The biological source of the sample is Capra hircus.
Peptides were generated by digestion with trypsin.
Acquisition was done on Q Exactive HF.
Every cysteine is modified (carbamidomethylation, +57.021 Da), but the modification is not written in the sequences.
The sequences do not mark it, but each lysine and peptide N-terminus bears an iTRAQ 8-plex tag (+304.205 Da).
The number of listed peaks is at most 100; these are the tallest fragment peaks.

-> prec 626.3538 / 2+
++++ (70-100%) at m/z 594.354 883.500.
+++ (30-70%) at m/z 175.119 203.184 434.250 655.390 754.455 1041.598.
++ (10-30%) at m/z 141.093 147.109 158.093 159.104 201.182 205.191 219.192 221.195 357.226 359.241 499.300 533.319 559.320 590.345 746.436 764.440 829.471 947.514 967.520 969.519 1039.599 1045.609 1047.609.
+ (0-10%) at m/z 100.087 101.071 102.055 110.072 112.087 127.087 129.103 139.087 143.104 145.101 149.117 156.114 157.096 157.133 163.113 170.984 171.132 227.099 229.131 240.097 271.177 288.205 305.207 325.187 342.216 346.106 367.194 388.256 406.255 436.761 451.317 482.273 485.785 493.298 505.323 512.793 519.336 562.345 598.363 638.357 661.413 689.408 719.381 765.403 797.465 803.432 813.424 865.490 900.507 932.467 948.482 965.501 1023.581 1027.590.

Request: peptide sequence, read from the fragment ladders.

For the precursor at m/z 626.3538 in charge state 2+, the neutral mass is 1250.693 Da.

The y-ion series, read from the C-terminus, with a start of 19.018 (water plus a proton):
y1 175.119: +156.101 = R
y2 288.205: +113.086 = L/I
y3 359.241: +71.036 = A
y? 719.381: +360.140 = a stretch that the mass alone does not identify
From the last y ion to the intact peptide (MH+): 532.32 = possibly D + L/I, or E + V, after taking off the terminal +304.21

The b series goes from the N-terminus, and its starting value is a proton (1.007):
b1 434.250: +433.243 = E with the terminal +304.21
b2 533.319: +99.069 = V
b3 590.345: +57.026 = G
b4 689.408: +99.063 = V
b5 746.436: +57.028 = G

The complement of y 359.241 lies 147.03 from b 746.436: M(+15.99)

Spectrum assigned to EVGVGM(ox)ALR (calc. 1250.696 Da). Caveat: nothing in these steps tells L from I.

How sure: 0.99
Fragment matches: 175.119: y1; 288.205: y2; 359.241: y3; 719.381: y7; 434.250: b1; 533.319: b2; 590.345: b3; 689.408: b4; 746.436: b5; 158.093: y1-NH3; 271.177: y2-NH3; 342.216: y3-NH3; 499.300: y5-CH4SO; 598.363: y6-CH4SO; 655.390: y7-CH4SO; 754.455: y8-CH4SO; 829.471: b6-CH4SO; 900.507: b7-CH4SO; 406.255: a1; 505.323: a2; 562.345: a3; 594.354: prec-CH4SO^2; 102.055: imm(E); 112.087: imm(R-NH3)